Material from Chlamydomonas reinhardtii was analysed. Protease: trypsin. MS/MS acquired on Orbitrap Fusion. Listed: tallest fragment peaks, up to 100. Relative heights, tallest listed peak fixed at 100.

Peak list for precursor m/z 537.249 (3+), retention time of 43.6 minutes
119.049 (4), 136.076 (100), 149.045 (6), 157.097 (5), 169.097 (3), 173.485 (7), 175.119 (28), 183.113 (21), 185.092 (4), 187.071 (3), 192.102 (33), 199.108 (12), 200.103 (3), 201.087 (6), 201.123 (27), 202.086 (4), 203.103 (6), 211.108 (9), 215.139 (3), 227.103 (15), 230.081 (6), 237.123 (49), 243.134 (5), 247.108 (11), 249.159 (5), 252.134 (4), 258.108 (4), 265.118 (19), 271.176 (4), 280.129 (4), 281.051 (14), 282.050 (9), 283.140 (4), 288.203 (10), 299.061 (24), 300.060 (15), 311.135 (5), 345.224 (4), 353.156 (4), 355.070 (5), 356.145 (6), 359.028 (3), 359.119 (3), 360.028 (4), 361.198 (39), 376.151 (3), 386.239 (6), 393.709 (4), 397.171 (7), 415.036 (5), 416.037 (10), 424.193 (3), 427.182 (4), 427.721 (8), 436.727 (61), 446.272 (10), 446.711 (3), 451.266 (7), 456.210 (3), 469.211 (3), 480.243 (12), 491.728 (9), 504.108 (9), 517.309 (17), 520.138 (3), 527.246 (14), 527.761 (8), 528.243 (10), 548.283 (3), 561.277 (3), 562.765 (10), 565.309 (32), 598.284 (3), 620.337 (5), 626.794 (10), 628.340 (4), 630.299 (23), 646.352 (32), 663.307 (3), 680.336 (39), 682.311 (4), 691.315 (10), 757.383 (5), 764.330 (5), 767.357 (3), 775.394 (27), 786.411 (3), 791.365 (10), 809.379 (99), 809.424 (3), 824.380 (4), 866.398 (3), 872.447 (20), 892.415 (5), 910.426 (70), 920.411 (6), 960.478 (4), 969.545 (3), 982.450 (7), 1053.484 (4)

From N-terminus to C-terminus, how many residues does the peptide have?
A total of 16 residues.

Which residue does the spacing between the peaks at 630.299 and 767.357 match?
The residue matching the gap of 137.058 is histidine (H), residue mass 137.059.

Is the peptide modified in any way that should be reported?
No reportable modification.

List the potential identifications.
- EVEGAAAASGHPGDWR	high, 99%

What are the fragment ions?
175.119 -> y1, 361.198 -> y2, 630.299 -> y5, 767.357 -> y6, 824.380 -> y7, 456.210 -> y8(2+), 982.450 -> y9, 491.728 -> y9(2+), 1053.484 -> y10, 527.246 -> y10(2+), 562.765 -> y11(2+), 598.284 -> y12(2+), 626.794 -> y13(2+), 691.315 -> y14(2+), 682.311 -> y14-H2O(2+), 211.108 -> b2-H2O, 397.171 -> b4-H2O, 201.123 -> a2

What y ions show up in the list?
y1, y2, y5, y6, y7, y8, y9, y10, y11, y12, y13 and y14.